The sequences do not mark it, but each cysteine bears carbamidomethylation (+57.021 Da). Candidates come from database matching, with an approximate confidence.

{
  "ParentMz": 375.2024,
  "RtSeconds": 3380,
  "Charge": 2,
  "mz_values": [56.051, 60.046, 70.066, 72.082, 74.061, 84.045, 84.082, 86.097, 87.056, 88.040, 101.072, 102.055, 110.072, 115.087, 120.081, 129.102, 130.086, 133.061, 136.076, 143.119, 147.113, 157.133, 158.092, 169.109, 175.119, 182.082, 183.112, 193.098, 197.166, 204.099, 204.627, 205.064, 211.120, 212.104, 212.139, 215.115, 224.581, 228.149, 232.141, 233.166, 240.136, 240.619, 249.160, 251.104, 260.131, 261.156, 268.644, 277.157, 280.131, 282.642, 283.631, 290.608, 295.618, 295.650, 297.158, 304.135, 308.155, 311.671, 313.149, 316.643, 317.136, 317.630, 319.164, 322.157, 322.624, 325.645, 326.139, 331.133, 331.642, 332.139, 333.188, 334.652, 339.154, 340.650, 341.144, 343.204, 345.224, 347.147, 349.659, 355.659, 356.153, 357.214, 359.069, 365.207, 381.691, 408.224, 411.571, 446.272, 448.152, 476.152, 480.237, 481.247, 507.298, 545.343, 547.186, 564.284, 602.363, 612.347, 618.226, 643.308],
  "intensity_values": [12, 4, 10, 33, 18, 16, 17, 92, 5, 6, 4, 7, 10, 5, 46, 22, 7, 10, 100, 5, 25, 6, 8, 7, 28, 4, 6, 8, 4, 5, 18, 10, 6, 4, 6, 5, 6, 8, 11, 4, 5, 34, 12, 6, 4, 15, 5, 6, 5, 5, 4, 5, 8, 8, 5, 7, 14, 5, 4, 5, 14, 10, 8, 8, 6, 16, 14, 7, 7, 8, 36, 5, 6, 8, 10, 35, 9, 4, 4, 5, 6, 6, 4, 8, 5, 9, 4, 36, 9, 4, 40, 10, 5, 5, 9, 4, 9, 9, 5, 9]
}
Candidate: M(+15.99)GVTGLR - almost certain
Chemical formula: C30H56N10O10S
Calculated mass: 748.3902 Da
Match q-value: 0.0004
From protein: Phenylalanine--tRNA ligase alpha subunit (FRS2, P15625)
Species: Saccharomyces cerevisiae
Neutral mass: 748.390 Da
Annotated peaks: 86.097 [immonium L/I], 446.272 [y4], 343.204 [precursor-CH4SO++], 72.082 [immonium V], 175.119 [y1], 74.061 [immonium T], 205.064 [b2], 602.363 [y6], 345.224 [y3], 158.092 [y1-NH3], 304.135 [b3], 545.343 [y5], 240.136 [b3-CH4SO]

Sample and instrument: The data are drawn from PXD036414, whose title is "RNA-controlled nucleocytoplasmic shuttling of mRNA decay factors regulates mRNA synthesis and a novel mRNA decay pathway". In terms of species, the sample is from Saccharomyces cerevisiae. The sample: treatment: anti-FLAG pull-down (bait Xrn1-FLAG); extract: SDS-PAGE in-gel tryptic digest. Proteins were proteolysed with trypsin. Tandem mass spectra were obtained on Q Exactive by means of HCD fragmentation.